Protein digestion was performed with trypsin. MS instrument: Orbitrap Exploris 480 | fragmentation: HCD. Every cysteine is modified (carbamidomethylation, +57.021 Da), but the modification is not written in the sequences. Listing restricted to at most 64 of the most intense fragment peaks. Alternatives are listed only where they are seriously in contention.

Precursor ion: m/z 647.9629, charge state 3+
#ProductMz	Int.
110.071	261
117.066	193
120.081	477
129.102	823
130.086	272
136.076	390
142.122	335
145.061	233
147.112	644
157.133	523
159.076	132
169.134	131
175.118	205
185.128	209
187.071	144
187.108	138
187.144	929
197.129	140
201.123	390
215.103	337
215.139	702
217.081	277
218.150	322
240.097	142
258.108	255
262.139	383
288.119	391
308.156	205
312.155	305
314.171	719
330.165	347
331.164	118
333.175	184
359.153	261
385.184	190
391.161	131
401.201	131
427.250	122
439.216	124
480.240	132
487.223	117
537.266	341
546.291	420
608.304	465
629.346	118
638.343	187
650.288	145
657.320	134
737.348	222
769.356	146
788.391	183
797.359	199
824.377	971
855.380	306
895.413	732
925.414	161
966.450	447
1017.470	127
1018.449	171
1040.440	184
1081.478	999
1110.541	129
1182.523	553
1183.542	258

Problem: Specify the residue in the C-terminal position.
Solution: Lysine, i.e. K.

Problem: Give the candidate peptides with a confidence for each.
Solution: {"GSADRYFQDNNQGNIDK": 0.99}

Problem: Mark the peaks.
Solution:
129.102  y(1)-H2O
147.112  y(1)
120.081  immonium F
546.291  y(5)
136.076  immonium Y
262.139  y(2)
855.380  y(14)-NH3^2
130.086  y(1)-NH3
145.061  b(2)
797.359  b(7)
117.066  a(2)
1040.440  b(9)
788.391  y(7)
925.414  b(8)
769.356  a(7)
650.288  b(6)
657.320  y(6)-NH3
391.161  int. FQD
487.223  b(5)